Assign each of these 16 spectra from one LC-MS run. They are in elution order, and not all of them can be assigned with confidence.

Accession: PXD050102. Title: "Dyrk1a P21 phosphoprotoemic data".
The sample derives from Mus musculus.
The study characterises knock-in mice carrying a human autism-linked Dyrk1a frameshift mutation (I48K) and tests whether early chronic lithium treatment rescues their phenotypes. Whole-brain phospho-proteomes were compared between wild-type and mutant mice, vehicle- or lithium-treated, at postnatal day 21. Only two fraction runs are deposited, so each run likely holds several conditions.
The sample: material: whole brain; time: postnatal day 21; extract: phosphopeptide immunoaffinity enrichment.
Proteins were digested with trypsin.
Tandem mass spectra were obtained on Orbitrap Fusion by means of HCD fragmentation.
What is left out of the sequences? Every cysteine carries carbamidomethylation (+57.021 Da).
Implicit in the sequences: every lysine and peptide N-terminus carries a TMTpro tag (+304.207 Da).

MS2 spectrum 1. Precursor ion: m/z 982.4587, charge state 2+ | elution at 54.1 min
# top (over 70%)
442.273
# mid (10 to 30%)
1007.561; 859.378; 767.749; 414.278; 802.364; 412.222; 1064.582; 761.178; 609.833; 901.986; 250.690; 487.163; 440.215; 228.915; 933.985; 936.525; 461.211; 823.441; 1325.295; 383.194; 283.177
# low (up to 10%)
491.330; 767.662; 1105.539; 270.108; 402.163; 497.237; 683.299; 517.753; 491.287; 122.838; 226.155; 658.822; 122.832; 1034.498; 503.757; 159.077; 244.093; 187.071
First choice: HPSS[Phospho]QLAGPGVEGGEGT
Estimated probability: 0.55
Alternatives: HPS[Phospho]SQLAGPGVEGGEGT, 0.35
Localization is not certain.
Fragment assignments (best match):
y2-H2O 159.077
int(EG) 187.071
int(EGG) 244.093
int(PGVE) 383.194
y5-H2O 402.163
a1 414.278
int(PGVEG) 440.215
b1 442.273
int(PGVEGG) 497.237
b10-H3PO4^2 609.833
b10^2 658.822
y9 802.364
b5-H3PO4 823.441
y10 859.378
b6-H3PO4 936.525
b7-H3PO4 1007.561
b6 1034.498
b8-H3PO4 1064.582
b7 1105.539

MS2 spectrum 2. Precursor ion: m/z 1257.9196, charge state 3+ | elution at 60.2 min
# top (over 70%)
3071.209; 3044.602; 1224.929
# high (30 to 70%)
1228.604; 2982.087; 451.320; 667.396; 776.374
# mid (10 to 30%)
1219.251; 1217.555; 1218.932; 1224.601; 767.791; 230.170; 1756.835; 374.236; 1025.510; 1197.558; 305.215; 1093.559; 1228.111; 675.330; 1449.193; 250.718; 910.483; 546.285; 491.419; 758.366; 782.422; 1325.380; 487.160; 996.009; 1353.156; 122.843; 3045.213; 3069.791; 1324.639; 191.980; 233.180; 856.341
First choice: S[Phospho]GDETPGSEAPGDKAVEEQGDDQDSEK isolated at M+2
Estimated probability: 0.70
Alternatives: S[Phospho]GDETPGSEAPGDKAVEEQ[Deamidated]GDDQDSEK isolated at M+1, 0.20
The 1 Da shift has two readings: isotope or deamidation.
Fragment assignments (best match):
intact tag 305.215
y1 451.320
b3-H3PO4 546.285
y3 667.396
b4-H3PO4 675.330
b5-H3PO4 776.374
y4 782.422
b5-H2O 856.341
y5 910.483
y6 1025.510
y14^2 1093.559
y8 1197.558
b10-H3PO4 1217.555
parent-H3PO4^3 1224.601
parent-H3PO4^3 13C 1224.929
y17^2 1228.111
y17^2 13C 1228.604

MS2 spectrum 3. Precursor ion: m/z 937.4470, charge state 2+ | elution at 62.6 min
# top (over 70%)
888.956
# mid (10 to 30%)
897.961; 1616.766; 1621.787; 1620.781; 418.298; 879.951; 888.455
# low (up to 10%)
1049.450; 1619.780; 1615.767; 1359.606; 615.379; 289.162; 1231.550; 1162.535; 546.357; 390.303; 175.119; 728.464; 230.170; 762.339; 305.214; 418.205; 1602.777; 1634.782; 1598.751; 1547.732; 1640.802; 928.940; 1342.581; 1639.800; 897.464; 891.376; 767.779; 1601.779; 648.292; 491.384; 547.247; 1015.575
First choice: LS[Phospho]QIGVENTEENR isolated at M+1
Estimated probability: 0.95
Fragment assignments:
y1 175.119
y2 289.162
intact tag 305.214
a1 390.303
y3 418.205
b1 418.298
y4 547.247
b3-H3PO4 615.379
y5 648.292
b4-H3PO4 728.464
y6 762.339
y7 891.376

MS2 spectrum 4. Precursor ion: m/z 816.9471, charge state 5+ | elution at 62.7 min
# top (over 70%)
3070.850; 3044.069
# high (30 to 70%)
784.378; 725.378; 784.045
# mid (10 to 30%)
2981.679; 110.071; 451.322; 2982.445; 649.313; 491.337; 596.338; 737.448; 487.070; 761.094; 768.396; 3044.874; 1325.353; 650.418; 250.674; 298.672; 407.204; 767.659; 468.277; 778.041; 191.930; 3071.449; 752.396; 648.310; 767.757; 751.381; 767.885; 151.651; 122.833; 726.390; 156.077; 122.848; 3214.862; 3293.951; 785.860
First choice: no peptide assigned

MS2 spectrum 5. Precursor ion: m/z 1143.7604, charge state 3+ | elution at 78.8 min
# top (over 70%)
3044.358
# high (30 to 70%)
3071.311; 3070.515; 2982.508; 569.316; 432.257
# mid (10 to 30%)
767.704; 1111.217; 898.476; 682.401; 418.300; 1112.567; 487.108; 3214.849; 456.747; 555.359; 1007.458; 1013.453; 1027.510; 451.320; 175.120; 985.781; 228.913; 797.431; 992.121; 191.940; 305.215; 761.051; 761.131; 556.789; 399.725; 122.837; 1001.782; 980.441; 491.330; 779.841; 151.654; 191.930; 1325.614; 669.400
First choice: LHNENAEM[Oxidation]DS[Phospho]DSSS[Phospho]S[Phospho]GT[Phospho]ETDLHGSLR
Estimated probability: 0.15
Alternatives: LHNENAEM[Oxidation]DS[Phospho]DS[Phospho]SS[Phospho]S[Phospho]GTETDLHGSLR, 0.10; LHNENAEM[Oxidation]DS[Phospho]DS[Phospho]SSS[Phospho]GT[Phospho]ETDLHGSLR, 0.10; LHNENAEM[Oxidation]DS[Phospho]DSS[Phospho]S[Phospho]S[Phospho]GTETDLHGSLR, 0.10
Localization is not certain.
Fragment assignments (best match):
y1 175.120
intact tag 305.215
b4^2 399.725
b1 418.300
y4 432.257
b5^2 456.747
b2 555.359
b7^2 556.789
y5 569.316
b3 669.400
y6 682.401
b11-H3PO4^2 779.841
y7 797.431
y8 898.476
y9 1027.510
b7 1112.567

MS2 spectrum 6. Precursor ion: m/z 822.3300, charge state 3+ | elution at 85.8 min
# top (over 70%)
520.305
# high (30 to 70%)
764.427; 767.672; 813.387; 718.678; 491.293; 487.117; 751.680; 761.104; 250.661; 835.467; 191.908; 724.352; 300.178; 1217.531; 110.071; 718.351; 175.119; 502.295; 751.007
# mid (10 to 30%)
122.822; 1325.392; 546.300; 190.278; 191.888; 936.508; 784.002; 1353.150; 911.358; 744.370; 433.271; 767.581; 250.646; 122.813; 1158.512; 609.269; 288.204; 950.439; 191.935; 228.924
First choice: QSPFATSS[Phospho]EHS[Phospho]S[Phospho]ENGSLR
Estimated probability: 0.50
Alternatives: QSPFATS[Phospho]SEHS[Phospho]S[Phospho]ENGSLR, 0.25; QSPFATS[Phospho]S[Phospho]EHSS[Phospho]ENGSLR, 0.05
Localization is not certain.
Fragment assignments (best match):
Imm-H 110.071
y1 175.119
y2 288.204
b1 433.271
b2-H2O 502.295
b2 520.305
y5 546.300
y7-H3PO4 744.370
b4 764.427
b5 835.467
y8-H3PO4 911.358
b6 936.508

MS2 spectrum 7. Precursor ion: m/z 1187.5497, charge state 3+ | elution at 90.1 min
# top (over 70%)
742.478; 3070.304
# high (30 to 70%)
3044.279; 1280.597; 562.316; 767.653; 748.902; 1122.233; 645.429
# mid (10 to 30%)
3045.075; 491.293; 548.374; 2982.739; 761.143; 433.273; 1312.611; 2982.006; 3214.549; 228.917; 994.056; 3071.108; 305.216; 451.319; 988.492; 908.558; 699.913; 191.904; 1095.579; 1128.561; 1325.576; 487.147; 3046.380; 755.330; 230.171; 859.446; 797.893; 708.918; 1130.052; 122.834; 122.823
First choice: QEPAEEYEPPES[Phospho]PVPPARS[Phospho]PS[Phospho]PPPK
Estimated probability: 0.80
Fragment assignments:
intact tag 305.216
b1 433.273
y1 451.319
y2 548.374
b2 562.316
y3 645.429
y4 742.478
y11-H3PO4^2 748.902
y11^2 797.893
b5 859.446
y6-H3PO4 908.558
b6 988.492
b8 1280.597
y8-NH3 1312.611

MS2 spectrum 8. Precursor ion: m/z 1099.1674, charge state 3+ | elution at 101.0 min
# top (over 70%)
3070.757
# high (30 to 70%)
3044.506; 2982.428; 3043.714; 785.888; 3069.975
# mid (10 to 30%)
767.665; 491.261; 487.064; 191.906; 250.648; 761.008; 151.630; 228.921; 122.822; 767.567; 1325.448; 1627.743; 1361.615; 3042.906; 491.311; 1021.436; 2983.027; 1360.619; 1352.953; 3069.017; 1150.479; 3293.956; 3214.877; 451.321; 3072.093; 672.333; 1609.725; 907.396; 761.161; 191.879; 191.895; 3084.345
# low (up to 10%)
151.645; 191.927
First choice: LLNGSHEN[Deamidated]GDLDPT[Phospho]SPLENTDCIQDR
Estimated probability: 0.35
Alternatives: LLN[Deamidated]GSHENGDLDPT[Phospho]SPLENTDCIQDR, 0.20
Fragment assignments (best match):
b12^2 785.888
y7 907.396
y8 1021.436
y9 1150.479
y11 1360.619
y11 13C 1361.615
y14-H3PO4 1627.743

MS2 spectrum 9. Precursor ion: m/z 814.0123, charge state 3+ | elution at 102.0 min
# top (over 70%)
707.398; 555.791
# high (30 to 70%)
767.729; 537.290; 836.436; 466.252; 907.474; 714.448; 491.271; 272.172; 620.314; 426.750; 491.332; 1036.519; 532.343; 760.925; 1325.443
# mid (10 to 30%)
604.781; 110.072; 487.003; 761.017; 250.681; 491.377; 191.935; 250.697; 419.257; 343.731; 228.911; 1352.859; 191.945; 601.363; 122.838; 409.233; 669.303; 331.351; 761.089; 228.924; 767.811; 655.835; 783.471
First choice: NIS[Phospho]LS[Phospho]S[Phospho]EEEAEGLAGHPR
Estimated probability: 0.98
Fragment assignments:
Imm-H 110.072
y2 272.172
y3 409.233
b1 419.257
y4 466.252
b2 532.343
y5 537.290
b3-H3PO4 601.363
y7 707.398
b4-H3PO4 714.448
y8 836.436
y9 907.474
y10 1036.519

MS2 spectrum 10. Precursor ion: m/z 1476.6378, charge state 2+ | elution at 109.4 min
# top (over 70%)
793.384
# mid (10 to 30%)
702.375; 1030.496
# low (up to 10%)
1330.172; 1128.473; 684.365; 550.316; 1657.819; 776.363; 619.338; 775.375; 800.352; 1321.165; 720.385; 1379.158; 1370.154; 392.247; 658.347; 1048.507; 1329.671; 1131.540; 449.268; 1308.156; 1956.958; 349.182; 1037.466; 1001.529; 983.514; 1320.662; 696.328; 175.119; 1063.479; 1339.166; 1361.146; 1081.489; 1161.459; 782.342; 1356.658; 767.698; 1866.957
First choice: SGTS[Phospho]T[Phospho]PTTPGSTAITPGT[Phospho]PPSYSSR
Estimated probability: 0.25
Alternatives: SGTS[Phospho]TPTT[Phospho]PGSTAITPGT[Phospho]PPSYSSR, 0.25; SGTST[Phospho]PTT[Phospho]PGSTAITPGT[Phospho]PPSYSSR, 0.20; SGTS[Phospho]TPT[Phospho]TPGSTAITPGT[Phospho]PPSYSSR, 0.10
Localization is not certain.
Fragment assignments (best match):
y1 175.119
y3 349.182
b1 392.247
b2 449.268
b3 550.316
b4-H3PO4 619.338
y6 696.328
y7-H2O 775.375
y7-NH3 776.363
y7 793.384
b5-H3PO4 800.352
y10-H3PO4 1030.496
y10 1128.473
y11-H3PO4 1131.540
y17-H3PO4 1657.819
y20-H3PO4 1956.958

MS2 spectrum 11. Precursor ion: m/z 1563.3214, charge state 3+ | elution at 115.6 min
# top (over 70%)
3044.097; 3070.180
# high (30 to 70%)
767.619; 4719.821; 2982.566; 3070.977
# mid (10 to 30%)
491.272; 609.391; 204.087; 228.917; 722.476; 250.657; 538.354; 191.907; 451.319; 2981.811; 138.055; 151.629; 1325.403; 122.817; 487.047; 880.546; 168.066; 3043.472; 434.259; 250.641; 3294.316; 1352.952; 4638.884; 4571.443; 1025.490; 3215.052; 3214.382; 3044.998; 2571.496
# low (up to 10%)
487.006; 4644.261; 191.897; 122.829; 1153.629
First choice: EYQANDS[Phospho]DSDGPILYTDDDDEEDDDDDSSGESALASK isolated at M+1
Estimated probability: 0.20
Alternatives: EYQANDSDS[Phospho]DGPILYTDDDDEEDDDDDSSGESALASK isolated at M+1, 0.15; EYQANDSDSDGPILYTDDDDEEDDDDDS[Phospho]SGESALASK isolated at M+1, 0.15
Localization is not certain.
Fragment assignments (best match):
b1 434.259
y1 451.319
y2 538.354
y3 609.391
y4 722.476
y6 880.546
b6 1025.490

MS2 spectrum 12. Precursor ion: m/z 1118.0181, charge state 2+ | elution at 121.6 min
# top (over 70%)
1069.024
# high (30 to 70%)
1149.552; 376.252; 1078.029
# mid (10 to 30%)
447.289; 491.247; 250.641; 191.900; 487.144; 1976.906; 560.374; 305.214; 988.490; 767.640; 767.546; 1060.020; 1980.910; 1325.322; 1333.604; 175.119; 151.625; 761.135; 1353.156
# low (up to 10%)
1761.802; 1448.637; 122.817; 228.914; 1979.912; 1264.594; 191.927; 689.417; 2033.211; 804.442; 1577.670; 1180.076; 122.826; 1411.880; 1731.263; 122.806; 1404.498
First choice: AALEDS[Phospho]N[Deamidated]GSSELQEIMR
Estimated probability: 0.90
Fragment assignments:
y1 175.119
intact tag 305.214
b1 376.252
b2 447.289
b3 560.374
b4 689.417
b5 804.442
b7-H3PO4 988.490
parent-H3PO4^2 1069.024
y10 1149.552
y11 1264.594
y12-H3PO4 1333.604
y13-H3PO4 1448.637
y14-H3PO4 1577.670
y16-H3PO4 1761.802

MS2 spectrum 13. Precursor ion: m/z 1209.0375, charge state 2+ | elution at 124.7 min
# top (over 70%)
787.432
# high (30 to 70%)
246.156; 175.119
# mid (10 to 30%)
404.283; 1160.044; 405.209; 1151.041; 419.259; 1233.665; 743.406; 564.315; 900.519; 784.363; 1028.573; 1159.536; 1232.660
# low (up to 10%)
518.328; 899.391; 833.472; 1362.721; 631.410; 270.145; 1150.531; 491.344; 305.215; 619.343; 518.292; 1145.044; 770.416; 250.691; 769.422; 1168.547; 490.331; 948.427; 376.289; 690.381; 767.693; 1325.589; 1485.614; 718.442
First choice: NVLSDS[Phospho]VESSDDEFFDAR isolated at M+1
Estimated probability: 0.45
Alternatives: NVLSDSVES[Phospho]SDDEFFDAR isolated at M+1, 0.30; NVLSDSVESS[Phospho]DDEFFDAR isolated at M+1, 0.25
Localization is not certain.
Fragment assignments (best match):
y1 175.119
y2 246.156
intact tag 305.215
b1 419.259
a2 490.331
b2 518.328
b3 631.410
b4 718.442
y6 784.363
b5 833.472
y7 899.391
parent-H3PO4^2 1159.536
parent-H3PO4^2 13C 1160.044
y13-H3PO4 1485.614

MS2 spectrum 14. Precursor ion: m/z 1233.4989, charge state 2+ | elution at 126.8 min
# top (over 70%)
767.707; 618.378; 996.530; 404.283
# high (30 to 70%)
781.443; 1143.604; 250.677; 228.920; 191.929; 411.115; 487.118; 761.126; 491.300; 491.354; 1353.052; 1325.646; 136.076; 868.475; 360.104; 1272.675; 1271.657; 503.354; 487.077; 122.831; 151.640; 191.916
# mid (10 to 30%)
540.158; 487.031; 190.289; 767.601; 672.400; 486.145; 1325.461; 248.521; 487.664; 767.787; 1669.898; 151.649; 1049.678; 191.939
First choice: VVDYSQFQES[Phospho]DDADEDYG
Estimated probability: 0.75
Alternatives: VVDYSQFQESDDADEDY[Phospho]G, 0.15
Localization is not certain.
Fragment assignments (best match):
Imm-Y 136.076
int(DED) 360.104
b1 404.283
b2 503.354
b3 618.378
b4 781.443
b5 868.475
b6 996.530
b7 1143.604
b8 1271.657

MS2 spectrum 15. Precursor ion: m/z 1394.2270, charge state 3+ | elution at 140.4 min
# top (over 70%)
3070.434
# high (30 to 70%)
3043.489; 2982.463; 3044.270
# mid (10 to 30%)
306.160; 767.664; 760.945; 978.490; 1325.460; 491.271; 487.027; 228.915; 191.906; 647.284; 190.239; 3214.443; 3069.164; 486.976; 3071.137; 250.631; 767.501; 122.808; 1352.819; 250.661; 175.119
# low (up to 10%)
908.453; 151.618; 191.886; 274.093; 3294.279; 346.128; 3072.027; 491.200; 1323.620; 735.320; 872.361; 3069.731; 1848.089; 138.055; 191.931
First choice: WTEDAATEDEEATAGLSCPASLTDS[Phospho]EDES[Phospho]PEDMR isolated at M+1
Estimated probability: 0.15
Alternatives: WTEDAATEDEEATAGLSCPAS[Phospho]LTDSEDES[Phospho]PEDMR isolated at M+1, 0.10; WTEDAATEDEEATAGLS[Phospho]CPASLTDSEDES[Phospho]PEDMR isolated at M+1, 0.10; WTEDAATEDEEATAGLSCPASLT[Phospho]DSEDES[Phospho]PEDMR isolated at M+1, 0.10
Localization is not certain.
Fragment assignments (best match):
y1 175.119
y2 306.160
y5 647.284
b6 978.490
b9 1323.620

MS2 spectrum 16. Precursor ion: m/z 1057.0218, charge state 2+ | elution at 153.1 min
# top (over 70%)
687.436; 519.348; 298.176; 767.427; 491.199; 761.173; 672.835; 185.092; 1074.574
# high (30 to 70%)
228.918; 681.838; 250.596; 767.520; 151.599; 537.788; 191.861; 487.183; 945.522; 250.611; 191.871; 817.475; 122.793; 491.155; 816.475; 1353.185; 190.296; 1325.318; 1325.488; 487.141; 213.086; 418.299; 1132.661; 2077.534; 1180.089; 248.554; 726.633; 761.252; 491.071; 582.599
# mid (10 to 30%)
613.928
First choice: LTPAEEESNSLQLLS[Phospho]P isolated at M+1
Estimated probability: 0.85
Fragment assignments:
y2-H3PO4 185.092
y3-H3PO4 298.176
b1 418.299
b2 519.348
b4 687.436
b5 816.475
b5 13C 817.475
b6 945.522
b7 1074.574